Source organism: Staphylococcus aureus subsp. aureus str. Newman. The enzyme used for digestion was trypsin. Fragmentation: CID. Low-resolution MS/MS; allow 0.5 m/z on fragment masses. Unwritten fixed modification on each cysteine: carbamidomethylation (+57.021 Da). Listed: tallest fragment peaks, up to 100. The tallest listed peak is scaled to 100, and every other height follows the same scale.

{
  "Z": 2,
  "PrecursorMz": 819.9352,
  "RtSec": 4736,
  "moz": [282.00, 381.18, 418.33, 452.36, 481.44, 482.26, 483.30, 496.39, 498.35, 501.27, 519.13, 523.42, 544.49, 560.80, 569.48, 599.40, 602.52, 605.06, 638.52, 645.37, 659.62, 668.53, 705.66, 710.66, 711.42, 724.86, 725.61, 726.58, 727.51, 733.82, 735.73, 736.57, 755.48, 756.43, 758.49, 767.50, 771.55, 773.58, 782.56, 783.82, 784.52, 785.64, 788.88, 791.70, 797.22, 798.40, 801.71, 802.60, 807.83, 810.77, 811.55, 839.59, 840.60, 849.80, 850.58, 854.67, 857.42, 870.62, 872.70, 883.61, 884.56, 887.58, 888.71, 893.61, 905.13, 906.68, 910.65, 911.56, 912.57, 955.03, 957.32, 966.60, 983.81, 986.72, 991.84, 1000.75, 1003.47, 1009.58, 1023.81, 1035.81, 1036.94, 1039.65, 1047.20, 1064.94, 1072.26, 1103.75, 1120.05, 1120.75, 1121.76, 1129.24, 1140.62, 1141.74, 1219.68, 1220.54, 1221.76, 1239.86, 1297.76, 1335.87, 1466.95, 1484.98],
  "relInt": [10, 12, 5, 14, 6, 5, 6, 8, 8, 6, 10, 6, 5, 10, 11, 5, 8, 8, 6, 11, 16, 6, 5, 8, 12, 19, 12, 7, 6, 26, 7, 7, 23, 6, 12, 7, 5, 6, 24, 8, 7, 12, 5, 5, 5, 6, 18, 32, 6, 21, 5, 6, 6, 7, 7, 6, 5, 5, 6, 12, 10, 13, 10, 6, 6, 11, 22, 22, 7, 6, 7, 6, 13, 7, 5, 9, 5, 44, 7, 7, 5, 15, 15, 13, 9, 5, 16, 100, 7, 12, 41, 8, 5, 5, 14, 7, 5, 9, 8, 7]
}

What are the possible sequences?
TAMNTPIQGSAADIIK(+8) [0.99]

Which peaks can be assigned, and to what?
418.33  b4
496.39  y4
501.27  b5-H2O
599.40  b6-NH3
638.52  y6
659.62  y13-H2O++
668.53  y13++
711.42  b7-H2O
782.56  y8
839.59  b8-H2O
857.42  b8
893.61  y9-NH3
910.65  y9
1023.81  y10
1103.75  y11-NH3
1120.75  y11
1121.76  y11 M+1
1221.76  y12
1335.87  y13
1484.98  b15

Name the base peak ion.
m/z: 1120.75 | Ion: y11 | Description: the last 11 residues (PIQGSAADIIK), charge 1+